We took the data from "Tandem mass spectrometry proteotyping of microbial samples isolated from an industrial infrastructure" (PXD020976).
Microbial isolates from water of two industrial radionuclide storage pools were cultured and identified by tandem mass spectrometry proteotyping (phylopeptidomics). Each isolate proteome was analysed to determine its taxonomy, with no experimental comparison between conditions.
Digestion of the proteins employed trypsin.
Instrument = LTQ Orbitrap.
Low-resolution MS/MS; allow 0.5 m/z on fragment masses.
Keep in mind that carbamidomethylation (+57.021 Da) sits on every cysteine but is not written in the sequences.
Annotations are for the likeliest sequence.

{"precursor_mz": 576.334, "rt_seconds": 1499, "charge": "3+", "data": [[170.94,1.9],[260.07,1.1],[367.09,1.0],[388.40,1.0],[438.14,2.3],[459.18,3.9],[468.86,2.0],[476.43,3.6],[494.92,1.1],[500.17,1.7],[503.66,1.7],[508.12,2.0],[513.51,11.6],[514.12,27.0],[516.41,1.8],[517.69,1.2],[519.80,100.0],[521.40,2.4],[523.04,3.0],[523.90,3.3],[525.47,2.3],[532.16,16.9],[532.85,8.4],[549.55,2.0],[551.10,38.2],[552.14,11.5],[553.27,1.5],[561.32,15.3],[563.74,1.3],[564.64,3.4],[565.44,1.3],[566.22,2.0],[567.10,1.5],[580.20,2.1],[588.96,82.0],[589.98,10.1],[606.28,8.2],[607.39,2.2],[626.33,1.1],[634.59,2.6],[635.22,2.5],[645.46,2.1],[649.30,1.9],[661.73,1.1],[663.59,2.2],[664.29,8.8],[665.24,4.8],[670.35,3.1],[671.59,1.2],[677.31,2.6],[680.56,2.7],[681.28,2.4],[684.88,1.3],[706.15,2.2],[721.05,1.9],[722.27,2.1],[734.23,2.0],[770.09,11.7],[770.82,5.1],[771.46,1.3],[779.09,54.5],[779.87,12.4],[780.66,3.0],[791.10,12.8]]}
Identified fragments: b5 = 438.14; y4 = 459.18; y10(2+) = 532.16; b6 = 551.10; b6 iso1 = 552.14; b12(2+) = 561.32; y11(2+) = 588.96; y5 = 606.28; y5 iso1 = 607.39; y12(2+) = 645.46; b7 = 664.29; b7 iso1 = 665.24; b14(2+) = 670.35; y6 = 677.31; b15(2+) = 734.23; y15(2+) = 779.09; b16(2+) = 791.10
Peptide: AVPVALLGNTNAFAQLK
Confidence: 0.99
Molecular formula: C79H131N21O22; Explained intensity: 51%; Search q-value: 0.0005; Measured neutral mass: 1725.980 Da; Order taken from the database: A1-V2, P3-A5, G8-N11